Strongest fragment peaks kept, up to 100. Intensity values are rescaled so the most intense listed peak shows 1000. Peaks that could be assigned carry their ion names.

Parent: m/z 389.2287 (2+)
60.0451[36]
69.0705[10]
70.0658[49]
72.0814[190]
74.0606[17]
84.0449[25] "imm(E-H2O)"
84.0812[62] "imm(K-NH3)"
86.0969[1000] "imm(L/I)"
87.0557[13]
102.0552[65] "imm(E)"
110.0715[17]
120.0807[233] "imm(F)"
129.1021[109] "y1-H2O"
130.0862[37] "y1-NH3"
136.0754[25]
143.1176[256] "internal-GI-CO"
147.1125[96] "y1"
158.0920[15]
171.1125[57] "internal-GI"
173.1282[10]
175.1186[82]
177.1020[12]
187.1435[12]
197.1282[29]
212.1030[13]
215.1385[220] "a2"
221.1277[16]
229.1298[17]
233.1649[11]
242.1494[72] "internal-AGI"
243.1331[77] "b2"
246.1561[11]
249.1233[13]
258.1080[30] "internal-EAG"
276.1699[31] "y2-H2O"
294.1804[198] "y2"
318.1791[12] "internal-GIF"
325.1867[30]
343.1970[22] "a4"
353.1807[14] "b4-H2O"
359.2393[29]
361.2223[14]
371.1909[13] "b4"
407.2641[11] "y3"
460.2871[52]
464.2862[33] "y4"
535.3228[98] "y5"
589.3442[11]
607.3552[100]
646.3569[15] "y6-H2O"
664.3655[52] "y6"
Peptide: LEAGIFK, probability 0.99
Theoretical neutral mass: 776.4432 Da; Precursor error: -0.5 ppm; Matched intensity: 77%; Cleavages seen: 6 of 6; From protein: phosphoserine transaminase (PTTT1_LOCUS269, A0A8J9WZU8); Neutral mass: 776.443 Da; Order taken from the database: none

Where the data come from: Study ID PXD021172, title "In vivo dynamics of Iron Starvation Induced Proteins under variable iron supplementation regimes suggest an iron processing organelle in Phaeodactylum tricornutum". The specimen is from Phaeodactylum tricornutum. Cells grown in Mf medium, then 3 days iron-deficient ± 1 µM Ga(III)-DFCH; sonication with digitonin, acetone precipitation, trypsin digestion, ZipTip desalting; nanoLC C18 50 cm, 2 h gradient, Q Exactive Plus, HCD Top20 DDA. Sample conditions: material: cells. Proteins were digested with trypsin. Mass spectrometer: Q Exactive Plus.